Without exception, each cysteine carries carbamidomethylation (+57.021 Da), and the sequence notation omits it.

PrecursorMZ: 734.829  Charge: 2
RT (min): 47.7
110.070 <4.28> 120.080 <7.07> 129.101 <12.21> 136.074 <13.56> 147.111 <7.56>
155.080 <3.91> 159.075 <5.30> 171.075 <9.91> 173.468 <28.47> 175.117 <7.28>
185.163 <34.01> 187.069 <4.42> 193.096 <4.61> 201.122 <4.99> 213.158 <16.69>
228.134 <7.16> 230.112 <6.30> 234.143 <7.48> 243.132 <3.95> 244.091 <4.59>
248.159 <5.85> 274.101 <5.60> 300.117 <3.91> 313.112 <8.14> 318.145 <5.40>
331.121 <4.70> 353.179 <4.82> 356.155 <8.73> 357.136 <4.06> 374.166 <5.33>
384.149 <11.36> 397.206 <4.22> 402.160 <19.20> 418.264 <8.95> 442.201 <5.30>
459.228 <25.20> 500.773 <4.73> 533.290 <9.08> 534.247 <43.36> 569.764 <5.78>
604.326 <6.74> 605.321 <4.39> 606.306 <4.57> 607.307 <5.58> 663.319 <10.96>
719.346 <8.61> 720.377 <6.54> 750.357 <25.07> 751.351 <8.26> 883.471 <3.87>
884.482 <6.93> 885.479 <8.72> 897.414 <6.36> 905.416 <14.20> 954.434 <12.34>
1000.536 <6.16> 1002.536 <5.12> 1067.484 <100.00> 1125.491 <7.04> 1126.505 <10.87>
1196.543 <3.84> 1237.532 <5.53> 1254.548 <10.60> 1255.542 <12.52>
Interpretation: GDTGAP(+15.99)GFSGFP(+15.99)GNR
Confidence: 75%
Runners-up: none of these (25%)
Fragment ions:
  120.080 imm(F)
  159.075 internal TG
  171.075 internal P(+15.99)G
  175.117 y1
  230.112 internal TGA
  274.101 b3
  313.112 b4-H2O
  318.145 internal P(+15.99)GF
  331.121 b4
  374.166 a5
  384.149 b5-H2O
  402.160 b5
  442.201 y4-NH3
  459.228 y4
  534.247 y10++
  569.764 y11++
  606.306 y5
  663.319 y6
  750.357 y7
  897.414 y8
  954.434 y9
  1067.484 y10

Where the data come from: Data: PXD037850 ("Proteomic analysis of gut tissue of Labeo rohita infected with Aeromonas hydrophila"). Biological source: Labeo rohita. Sample conditions: material: intestine tissue; treatment: vehicle (PBS injection); time: 48 hours post infection. Protease for the digest: trypsin. Recorded with HCD fragmentation (instrument: Orbitrap Fusion).